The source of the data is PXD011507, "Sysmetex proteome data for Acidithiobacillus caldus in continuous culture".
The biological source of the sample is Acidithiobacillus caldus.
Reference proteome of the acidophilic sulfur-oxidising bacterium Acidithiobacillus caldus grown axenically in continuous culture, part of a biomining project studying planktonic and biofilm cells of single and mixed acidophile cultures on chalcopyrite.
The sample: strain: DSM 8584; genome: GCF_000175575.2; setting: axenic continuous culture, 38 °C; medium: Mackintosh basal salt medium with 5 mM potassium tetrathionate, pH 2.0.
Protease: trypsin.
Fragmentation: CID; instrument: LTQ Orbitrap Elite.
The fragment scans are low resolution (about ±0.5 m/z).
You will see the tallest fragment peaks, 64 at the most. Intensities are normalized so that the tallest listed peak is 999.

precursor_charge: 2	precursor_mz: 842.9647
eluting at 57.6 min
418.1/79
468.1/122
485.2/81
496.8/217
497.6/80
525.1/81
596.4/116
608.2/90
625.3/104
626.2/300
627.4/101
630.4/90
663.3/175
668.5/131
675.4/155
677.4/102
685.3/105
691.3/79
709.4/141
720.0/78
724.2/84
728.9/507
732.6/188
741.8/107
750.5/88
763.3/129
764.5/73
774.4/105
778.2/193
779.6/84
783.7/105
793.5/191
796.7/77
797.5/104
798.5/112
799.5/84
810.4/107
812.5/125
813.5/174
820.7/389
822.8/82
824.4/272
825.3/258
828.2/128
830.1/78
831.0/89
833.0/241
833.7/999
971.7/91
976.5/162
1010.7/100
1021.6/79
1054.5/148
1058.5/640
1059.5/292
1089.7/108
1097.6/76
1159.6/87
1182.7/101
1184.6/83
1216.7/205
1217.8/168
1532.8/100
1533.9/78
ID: LDPAAQITTVATAVDAK, probability 0.99
Elemental formula: C73H125N19O26 | Calculated monoisotopic mass: 1683.9043 Da | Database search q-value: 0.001 | Source protein: Molybdopterin-synthase adenylyltransferase MoeB (BAE27_12945, A0A1E7YJV1) | Position in protein: 98-114 | Measured neutral mass: 1683.915 Da | Order taken from the database: L1-D2, P3-A5, A11-T12, A13-K17
Annotation:
- 468.1: b5
- 485.2: y5-18
- 596.4: b6
- 675.4: y7
- 691.3: b7-18
- 709.4: b7
- 720.0: y15-18^2
- 728.9: y15^2
- 774.4: y8
- 793.5: b8-17
- 810.4: b8
- 833.7: prec-18^2
- 976.5: y10
- 1010.7: b10
- 1089.7: y11
- 1182.7: b12